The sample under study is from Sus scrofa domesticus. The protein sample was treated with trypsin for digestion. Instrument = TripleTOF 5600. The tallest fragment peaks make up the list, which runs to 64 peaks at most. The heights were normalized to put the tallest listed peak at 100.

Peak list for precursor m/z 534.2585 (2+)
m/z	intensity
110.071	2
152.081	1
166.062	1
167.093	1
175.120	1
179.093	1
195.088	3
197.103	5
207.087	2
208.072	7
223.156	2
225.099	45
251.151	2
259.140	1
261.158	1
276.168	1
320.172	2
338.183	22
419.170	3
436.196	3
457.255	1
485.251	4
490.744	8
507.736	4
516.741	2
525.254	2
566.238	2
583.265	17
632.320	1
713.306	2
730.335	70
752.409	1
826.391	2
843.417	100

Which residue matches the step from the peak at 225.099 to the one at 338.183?
A difference of 113.084 is observed; it matches leucine or isoleucine (L/I), residue mass 113.084.

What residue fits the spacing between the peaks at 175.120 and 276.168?
The interval measures 101.048 and matches threonine (T), residue mass 101.048.

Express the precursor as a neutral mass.
1066.502 Da; that is (m/z − 1.00728) times 2.

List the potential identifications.
SHLFFC(cam)TR (99%)

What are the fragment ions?
110.071 Imm-H; 175.120 y1; 197.103 a2; 207.087 b2-H2O; 223.156 internal HL-CO; 225.099 b2; 251.151 internal HL; 259.140 y2-NH3; 261.158 internal LF; 276.168 y2; 320.172 b3-H2O; 338.183 b3; 419.170 y3-NH3; 436.196 y3; 457.255 a4; 485.251 b4; 490.744 y7++; 525.254 prec-H2O++; 566.238 y4-NH3; 583.265 y4; 632.320 b5; 713.306 y5-NH3; 730.335 y5; 826.391 y6-NH3; 843.417 y6

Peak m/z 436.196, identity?
m/z 436.196: y3, the last 3 residues (CTR), charge 1+.

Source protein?
Seminal plasma acrosin inhibitor A1 (P00999), residues 12 to 19 (other genes whose proteins hold it: 24).

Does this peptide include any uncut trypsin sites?
No site was missed.

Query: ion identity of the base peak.
Peak at m/z 843.417, assigned y6: the last 6 residues (LFFCTR), charge 1+.